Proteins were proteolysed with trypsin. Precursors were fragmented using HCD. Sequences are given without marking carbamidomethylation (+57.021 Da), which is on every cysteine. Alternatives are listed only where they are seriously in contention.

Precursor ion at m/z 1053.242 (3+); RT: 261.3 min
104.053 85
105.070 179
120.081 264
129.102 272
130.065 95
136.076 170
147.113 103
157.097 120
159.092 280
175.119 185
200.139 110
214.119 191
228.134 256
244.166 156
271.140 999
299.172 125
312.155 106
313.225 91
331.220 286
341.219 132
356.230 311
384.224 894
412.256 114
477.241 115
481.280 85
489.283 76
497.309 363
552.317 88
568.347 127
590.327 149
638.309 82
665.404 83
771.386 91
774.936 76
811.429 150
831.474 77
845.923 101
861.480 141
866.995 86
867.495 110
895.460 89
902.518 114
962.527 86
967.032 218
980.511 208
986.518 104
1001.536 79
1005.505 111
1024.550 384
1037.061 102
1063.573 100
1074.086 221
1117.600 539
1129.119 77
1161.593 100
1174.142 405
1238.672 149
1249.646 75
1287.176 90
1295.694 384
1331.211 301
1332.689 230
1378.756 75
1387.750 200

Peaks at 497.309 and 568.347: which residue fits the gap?
A gap of 71.038 fits alanine (A), residue mass 71.037.

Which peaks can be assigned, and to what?
175.119: y(1) +R, 331.220: y(2) +R, 774.936: y(14)++, 831.474: y(15)++ +L, 866.995: y(16)++ +A, 902.518: y(17)++ +A, 967.032: y(18)++ +E, 1024.550: y(19)++ +D, 1074.086: y(20)++ +V, 1117.600: y(21)++ +S, 1174.142: y(22)++ +L, 1238.672: y(23)++ +E, 1295.694: y(24)++ +N, 1331.211: y(25)++ +A, 1387.750: y(26)++ +L, 157.097: b(1) +[Carbamyl]-I, 214.119: b(2) +G, 271.140: b(3) +G, 384.224: b(4) +I, 497.309: b(5) +L, 568.347: b(6) +A, 811.429: b(8) +NE, 1287.176: y(24)-NH3++, 129.102: a(1), 356.230: a(4), 200.139: internal-IN-CO, 228.134: internal-IN, 299.172: internal-LAN, 341.219: internal-GGIL, 412.256: internal-ILAN, 867.495: y(16)++ isotope

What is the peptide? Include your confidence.
[Carbamyl]-IGGILANELSVDEAALHAAVIAINEAIDRR
ID confidence: almost certain

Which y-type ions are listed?
y1, y2, y14, y15, y16, y17, y18, y19, y20, y21, y22, y23, y24, y25 and y26.

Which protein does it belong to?
Ras GTPase-activating-like protein IQGAP1 (IQGAP1, P46940), residues 202 to 231.